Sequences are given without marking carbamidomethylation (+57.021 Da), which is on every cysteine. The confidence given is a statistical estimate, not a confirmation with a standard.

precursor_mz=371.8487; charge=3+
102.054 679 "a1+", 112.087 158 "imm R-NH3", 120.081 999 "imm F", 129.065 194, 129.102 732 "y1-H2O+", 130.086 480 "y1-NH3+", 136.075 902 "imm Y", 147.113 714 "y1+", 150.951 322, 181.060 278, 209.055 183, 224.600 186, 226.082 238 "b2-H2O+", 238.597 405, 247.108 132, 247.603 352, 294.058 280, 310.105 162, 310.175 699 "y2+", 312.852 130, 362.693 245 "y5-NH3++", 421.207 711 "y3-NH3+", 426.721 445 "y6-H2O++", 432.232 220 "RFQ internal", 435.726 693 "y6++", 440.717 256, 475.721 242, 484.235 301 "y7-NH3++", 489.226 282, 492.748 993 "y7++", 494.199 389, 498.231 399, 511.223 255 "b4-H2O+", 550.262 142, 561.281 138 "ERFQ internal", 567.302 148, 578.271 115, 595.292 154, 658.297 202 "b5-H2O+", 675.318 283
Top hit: ENERFQYK, probability 0.99
Mods: none; Molecular formula: C49H72N14O16; Theoretical neutral mass: 1112.5251 Da; Precursor error: -0.7 ppm; Share of listed intensity explained: 66%; Bonds covered: 4 of 7; Protein match: Complement factor H (CFH, P08603); Neutral mass: 1112.524 Da; Order taken from the database: E3-Q6

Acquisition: The material is from Homo sapiens. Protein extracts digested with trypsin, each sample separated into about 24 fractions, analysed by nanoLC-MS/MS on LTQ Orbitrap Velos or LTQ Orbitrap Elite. Proteins were subjected to digestion with trypsin. Tandem mass spectra were obtained by HCD.